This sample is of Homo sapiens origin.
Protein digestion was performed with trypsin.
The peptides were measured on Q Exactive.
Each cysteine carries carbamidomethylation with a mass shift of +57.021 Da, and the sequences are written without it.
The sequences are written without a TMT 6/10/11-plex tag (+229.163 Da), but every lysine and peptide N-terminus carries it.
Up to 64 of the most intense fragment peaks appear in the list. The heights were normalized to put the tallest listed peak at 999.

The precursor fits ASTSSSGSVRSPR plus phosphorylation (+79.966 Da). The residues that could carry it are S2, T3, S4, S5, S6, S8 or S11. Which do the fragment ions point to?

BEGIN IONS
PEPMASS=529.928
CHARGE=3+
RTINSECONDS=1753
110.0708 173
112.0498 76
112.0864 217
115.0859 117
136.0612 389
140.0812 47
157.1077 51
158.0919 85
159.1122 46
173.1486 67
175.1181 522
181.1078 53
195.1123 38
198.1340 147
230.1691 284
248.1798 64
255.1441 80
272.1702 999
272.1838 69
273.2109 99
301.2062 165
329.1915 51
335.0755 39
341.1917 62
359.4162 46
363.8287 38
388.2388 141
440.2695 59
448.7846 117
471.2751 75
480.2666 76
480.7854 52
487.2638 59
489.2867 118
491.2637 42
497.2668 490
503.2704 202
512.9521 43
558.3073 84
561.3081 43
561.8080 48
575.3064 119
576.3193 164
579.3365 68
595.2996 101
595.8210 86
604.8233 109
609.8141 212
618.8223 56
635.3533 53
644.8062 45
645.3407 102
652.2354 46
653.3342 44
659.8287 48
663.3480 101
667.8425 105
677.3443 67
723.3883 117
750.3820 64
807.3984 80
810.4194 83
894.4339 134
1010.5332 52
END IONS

Modification site S11, peptide ASTSSSGSVRS(+79.97)PR. Compatible with b10^2+ at 575.3064 and b8 at 894.4339: S11. Not compatible: S8. A modification at S11 accounts for b10^2+ at 575.3064, b7 at 807.3984 and b8 at 894.4339, whereas one at S6 does not. ion(s): b10^2+ at 575.3064, b5 at 663.3480 and b8 at 894.4339 | fits: S11 | does not fit: S5.

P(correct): 99%
Annotation: 112.0864 is imm(R-NH3), 157.1077 is y1-H2O, 158.0919 is y1-NH3, 175.1181 is y1, 230.1691 is whole tag, 255.1441 is y2-NH3, 272.1702 is y2, 273.2109 is a1, 301.2062 is b1, 341.1917 is y3-H3PO4, 388.2388 is b2, 471.2751 is b3-H2O, 489.2867 is b3, 497.2668 is p-H3PO4^3+, 558.3073 is b4-H2O, 575.3064 is b10^2+, 576.3193 is b4, 595.2996 is y12-H3PO4^2+, 609.8141 is b11-H3PO4^2+, 635.3533 is a5, 645.3407 is b5-H2O, 663.3480 is b5, 750.3820 is b6, 807.3984 is b7, 894.4339 is b8